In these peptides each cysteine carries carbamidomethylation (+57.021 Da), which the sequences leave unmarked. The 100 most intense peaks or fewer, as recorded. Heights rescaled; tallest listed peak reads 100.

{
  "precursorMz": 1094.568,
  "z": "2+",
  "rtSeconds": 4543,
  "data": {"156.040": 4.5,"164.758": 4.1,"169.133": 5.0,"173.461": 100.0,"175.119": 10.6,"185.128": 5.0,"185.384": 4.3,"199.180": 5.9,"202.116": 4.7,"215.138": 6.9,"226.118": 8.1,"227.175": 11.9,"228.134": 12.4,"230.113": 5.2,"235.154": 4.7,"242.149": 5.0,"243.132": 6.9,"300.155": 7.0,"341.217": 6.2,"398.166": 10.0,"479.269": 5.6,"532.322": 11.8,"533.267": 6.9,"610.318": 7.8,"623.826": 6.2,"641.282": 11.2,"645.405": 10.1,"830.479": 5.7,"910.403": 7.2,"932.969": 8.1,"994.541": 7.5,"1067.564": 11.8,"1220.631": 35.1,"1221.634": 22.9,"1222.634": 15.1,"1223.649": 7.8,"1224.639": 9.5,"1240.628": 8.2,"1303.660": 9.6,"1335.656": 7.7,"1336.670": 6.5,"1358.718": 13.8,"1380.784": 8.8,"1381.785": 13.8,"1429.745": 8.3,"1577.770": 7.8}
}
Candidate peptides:
  LLTPSVNQDPESFDLPFIR (90%)
Formula: C100H154N24O31; Monoisotopic mass: 2187.1212 Da; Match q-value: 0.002; Neutral mass: 2187.121 Da
Interpreted peaks:
y1 +R 175.119
y4 +PFI 532.322
y5 +L 645.405
y8 +SFD 994.541
y10 +PE 1220.631
y11 +D 1335.656
y13 +NQ 1577.770
b2 +LL 227.175
a2 199.180
y10 iso1 1221.634
y10 iso2 1222.634
y11 iso1 1336.670

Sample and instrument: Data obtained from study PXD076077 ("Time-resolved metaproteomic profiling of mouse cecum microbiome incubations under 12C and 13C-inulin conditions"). Peptides were produced with trypsin as the protease. Instrument = Orbitrap Fusion; fragmentation = HCD.